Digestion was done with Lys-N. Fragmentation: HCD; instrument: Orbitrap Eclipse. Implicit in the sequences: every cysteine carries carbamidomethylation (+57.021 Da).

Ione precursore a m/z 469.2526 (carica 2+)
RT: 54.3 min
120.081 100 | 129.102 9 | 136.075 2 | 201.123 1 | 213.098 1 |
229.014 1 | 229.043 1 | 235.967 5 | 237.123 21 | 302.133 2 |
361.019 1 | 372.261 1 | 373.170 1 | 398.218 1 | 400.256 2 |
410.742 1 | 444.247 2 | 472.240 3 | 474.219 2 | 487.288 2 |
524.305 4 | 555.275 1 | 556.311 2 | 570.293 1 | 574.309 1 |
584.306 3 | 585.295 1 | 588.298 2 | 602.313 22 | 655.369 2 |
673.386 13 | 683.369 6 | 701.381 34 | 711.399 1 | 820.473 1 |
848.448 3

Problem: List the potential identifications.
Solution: KTGISDVFA
Assignment confidence: 99%

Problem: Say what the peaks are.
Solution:
120.081 → immonium F
201.123 → int IS
237.123 → y2
302.133 → int SDV
372.261 → a4
373.170 → int GISD
400.256 → b4
487.288 → b5
584.306 → b6-H2O
602.313 → b6
673.386 → a7
683.369 → b7-H2O
701.381 → b7
848.448 → b8

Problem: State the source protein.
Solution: Nucleolin (NCL, P19338), residues 324 to 332.

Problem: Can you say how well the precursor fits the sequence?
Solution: Calculation gives m/z 469.2531, hence an error of -1.1 ppm.

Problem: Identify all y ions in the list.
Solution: y2.